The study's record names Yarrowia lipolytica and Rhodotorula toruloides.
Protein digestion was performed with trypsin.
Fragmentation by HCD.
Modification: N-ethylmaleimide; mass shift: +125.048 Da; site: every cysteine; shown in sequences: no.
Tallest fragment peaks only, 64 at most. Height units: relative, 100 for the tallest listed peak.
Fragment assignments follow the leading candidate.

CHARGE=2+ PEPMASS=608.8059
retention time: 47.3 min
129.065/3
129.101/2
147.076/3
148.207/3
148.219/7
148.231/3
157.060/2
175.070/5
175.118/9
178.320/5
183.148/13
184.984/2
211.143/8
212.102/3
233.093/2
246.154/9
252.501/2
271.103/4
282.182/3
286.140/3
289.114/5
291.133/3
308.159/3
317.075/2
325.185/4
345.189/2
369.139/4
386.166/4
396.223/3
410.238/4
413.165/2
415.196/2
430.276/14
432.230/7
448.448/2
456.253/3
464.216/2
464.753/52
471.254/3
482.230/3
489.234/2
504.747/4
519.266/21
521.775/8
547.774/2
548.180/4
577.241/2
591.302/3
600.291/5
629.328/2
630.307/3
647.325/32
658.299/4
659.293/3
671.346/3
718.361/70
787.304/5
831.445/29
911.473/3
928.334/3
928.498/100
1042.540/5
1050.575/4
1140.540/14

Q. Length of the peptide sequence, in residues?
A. Residues: 11.

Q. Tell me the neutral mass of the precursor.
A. The calculation (m/z − 1.00728) × 2 returns 1215.597 Da.

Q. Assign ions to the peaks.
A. [(175.12, "y1+"), (246.15, "y2+"), (432.23, "y3+"), (519.27, "y4+"), (647.33, "y5+"), (718.36, "y6+"), (831.45, "y7+"), (928.50, "y8+"), (464.75, "y8++"), (1042.54, "y9+"), (521.78, "y9++"), (175.07, "b2+"), (289.11, "b3+"), (386.17, "b4+"), (911.47, "y8-NH3+"), (157.06, "b2-H2O+"), (271.10, "b3-H2O+"), (369.14, "b4-NH3+"), (147.08, "a2+"), (600.29, "prec-NH3++"), (183.15, "int. PL-CO"), (211.14, "int. PL"), (212.10, "int. NP"), (282.18, "int. PLA"), (325.19, "int. NPL"), (396.22, "int. NPLA"), (410.24, "int. PLAQ")]

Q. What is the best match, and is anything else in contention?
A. SSNPLAQSWAR
Estimated confidence: secure, 99%

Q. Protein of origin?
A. RHTO0S29e00782g1_1 (RHTO0S_29e00782g, A0A061BJU6, Rhodotorula toruloides), residues 12 to 22; number of other genes with the same peptide: 2.

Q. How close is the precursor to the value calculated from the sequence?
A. Expected m/z 608.8071; deviation -2.0 ppm.

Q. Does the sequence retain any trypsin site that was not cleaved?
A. None were missed.

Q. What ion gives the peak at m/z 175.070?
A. m/z 175.070 is identified as b2+, representing the first 2 residues (SS), charge 1+.